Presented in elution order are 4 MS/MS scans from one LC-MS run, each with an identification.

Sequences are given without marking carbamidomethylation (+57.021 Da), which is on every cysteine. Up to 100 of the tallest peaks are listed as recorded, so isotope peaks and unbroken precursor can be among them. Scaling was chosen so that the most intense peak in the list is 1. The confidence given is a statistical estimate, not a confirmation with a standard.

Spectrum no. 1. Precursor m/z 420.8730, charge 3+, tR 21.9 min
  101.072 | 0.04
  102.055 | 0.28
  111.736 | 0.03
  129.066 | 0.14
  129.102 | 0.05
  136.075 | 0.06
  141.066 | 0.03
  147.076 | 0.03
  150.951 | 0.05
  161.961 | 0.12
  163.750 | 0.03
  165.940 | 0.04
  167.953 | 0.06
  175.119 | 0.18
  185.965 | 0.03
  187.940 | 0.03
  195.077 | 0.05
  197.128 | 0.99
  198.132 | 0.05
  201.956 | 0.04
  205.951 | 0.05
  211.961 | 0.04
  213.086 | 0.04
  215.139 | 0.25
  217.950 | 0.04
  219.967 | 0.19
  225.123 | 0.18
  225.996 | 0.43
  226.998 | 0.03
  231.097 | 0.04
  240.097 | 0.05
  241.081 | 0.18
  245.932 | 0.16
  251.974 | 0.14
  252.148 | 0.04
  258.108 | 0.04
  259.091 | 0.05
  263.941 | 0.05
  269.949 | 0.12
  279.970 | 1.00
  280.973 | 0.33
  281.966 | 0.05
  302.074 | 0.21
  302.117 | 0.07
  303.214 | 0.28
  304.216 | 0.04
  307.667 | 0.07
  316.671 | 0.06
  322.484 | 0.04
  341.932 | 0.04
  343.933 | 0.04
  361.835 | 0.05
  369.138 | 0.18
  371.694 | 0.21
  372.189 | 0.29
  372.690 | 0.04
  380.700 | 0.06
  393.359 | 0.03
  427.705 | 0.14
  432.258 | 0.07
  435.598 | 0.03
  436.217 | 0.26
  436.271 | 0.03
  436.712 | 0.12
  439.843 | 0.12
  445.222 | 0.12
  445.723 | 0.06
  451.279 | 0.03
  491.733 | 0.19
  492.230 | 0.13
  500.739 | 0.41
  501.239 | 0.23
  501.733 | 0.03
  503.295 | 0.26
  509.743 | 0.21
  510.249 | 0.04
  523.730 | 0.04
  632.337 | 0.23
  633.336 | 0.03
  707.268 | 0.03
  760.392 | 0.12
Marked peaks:
101.072,imm(Q)
102.055,a1
175.119,y1
215.139,a2
225.123,b2-H2O
252.148,y4²⁺
303.214,y2
304.216,y2 iso1
307.667,y5-H2O²⁺
316.671,y5²⁺
371.694,y6-H2O²⁺
372.189,y6-NH3²⁺
372.690,y6-NH3²⁺ iso1
380.700,y6²⁺
432.258,y3
436.217,y7-H2O²⁺
436.712,y7-NH3²⁺
445.222,y7²⁺
445.723,y7²⁺ iso1
500.739,y8-H2O²⁺
501.239,y8-H2O²⁺ iso1
503.295,y4
509.743,y8²⁺
510.249,y8²⁺ iso1
632.337,y5
633.336,y5 iso1
760.392,y6
Candidates, best first:
1. ELEEQEAEKR (prob. 0.99)
Mass error: -1.7 ppm; Explained intensity: 40%; Backbone bonds with an ion: 8 of 9; Residues whose order the peaks leave open: E1-L2

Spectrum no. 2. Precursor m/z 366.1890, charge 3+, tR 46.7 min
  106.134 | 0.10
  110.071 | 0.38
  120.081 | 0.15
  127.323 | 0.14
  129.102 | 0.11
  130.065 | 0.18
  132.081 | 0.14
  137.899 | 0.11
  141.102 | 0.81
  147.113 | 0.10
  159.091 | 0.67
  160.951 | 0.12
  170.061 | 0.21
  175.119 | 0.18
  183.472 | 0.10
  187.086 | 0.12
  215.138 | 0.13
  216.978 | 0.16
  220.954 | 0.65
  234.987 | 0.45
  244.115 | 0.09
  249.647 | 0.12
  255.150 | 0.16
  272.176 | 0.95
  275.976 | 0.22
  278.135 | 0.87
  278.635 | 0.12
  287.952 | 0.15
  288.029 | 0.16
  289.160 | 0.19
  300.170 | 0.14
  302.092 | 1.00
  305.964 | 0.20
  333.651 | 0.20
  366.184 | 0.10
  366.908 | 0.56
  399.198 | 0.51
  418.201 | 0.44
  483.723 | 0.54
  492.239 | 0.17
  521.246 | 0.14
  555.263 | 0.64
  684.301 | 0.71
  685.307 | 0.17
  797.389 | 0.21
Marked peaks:
110.071,imm(H)
159.091,imm(W)
175.119,y1
272.176,a2
278.135,y4²⁺
278.635,y4²⁺ iso1
289.160,y2
300.170,b2
333.651,y5-H2O²⁺
399.198,y6²⁺
418.201,y3
483.723,y7-NH3²⁺
492.239,y7²⁺
555.263,y4
684.301,y5
685.307,y5 iso1
797.389,y6
Candidates, best first:
1. LWLEHENR (prob. 0.99)
Mass error: -0.9 ppm; Explained intensity: 51%; Backbone bonds with an ion: 7 of 7; Organism: Arabidopsis thaliana; Residues whose order the peaks leave open: none

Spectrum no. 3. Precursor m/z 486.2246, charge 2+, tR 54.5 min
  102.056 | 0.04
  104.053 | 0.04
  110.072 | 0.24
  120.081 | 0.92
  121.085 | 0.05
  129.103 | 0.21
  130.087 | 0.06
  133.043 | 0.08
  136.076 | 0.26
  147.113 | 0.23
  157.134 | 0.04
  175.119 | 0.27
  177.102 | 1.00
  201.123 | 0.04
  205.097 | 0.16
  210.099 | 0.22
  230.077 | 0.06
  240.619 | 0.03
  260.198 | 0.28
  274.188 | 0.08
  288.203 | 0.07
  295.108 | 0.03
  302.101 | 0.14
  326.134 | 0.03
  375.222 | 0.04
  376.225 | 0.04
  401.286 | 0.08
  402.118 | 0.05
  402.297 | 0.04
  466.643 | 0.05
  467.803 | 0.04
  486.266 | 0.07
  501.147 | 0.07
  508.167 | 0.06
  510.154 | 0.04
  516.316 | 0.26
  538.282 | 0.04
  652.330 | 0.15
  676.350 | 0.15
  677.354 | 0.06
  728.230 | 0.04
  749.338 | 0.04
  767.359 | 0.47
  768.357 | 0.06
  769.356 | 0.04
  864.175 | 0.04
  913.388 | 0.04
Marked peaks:
120.081,imm(F)
121.085,imm(F) iso1
129.103,y1-H2O
130.087,y1-NH3
136.076,imm(Y)
147.113,y1
177.102,a2
205.097,b2
230.077,int. DN
260.198,y2
375.222,y3
508.167,int. DNYD
538.282,y4
652.330,y5
749.338,y6-H2O
767.359,y6
768.357,y6 iso1
769.356,y6 iso2
Candidates, best first:
1. GFDNYDLK (prob. 0.99)
Mass error: -5.1 ppm; Explained intensity: 63%; Backbone bonds with an ion: 6 of 7; Residues whose order the peaks leave open: G1-F2

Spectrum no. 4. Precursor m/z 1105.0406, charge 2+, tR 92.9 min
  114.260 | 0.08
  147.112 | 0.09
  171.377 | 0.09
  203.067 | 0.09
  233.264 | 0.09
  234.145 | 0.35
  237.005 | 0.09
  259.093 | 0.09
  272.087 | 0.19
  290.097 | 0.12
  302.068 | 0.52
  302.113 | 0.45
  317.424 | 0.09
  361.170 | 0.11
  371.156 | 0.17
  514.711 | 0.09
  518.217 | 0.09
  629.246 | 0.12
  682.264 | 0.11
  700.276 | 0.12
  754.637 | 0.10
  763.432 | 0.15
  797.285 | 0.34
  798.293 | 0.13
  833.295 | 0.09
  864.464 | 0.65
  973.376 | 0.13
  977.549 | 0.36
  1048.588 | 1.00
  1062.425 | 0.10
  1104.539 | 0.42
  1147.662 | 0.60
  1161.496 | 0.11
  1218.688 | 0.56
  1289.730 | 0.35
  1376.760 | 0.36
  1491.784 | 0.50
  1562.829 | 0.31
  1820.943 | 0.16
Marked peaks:
147.112,y1
203.067,b2
234.145,y2
259.093,int. EE
272.087,b3-H2O
290.097,b3
371.156,b4-H2O
518.217,b5
629.246,b6-H2O
700.276,b7-H2O
763.432,y7
864.464,y8
973.376,b10-H2O
977.549,y9
1048.588,y10
1062.425,b11
1147.662,y11
1161.496,b12
1218.688,y12
1289.730,y13
1376.760,y14
1491.784,y15
1562.829,y16
1820.943,y18
Candidates, best first:
1. SDSVEEADSAAVAITTTDLVSK (prob. 0.99)
Mass error: +1.0 ppm; Explained intensity: 71%; Backbone bonds with an ion: 16 of 21; Residues whose order the peaks leave open: S1-D2, T16-V20

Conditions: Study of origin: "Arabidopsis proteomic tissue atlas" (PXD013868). Source species: Arabidopsis thaliana. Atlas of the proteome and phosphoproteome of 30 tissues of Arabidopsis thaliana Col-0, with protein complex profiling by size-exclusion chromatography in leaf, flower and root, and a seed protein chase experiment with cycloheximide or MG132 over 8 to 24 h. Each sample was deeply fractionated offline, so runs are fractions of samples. The sample: strain: Columbia-0; genotype: wild type. Protein cleavage by trypsin. Spectra from Q Exactive HF, fragmentation method HCD.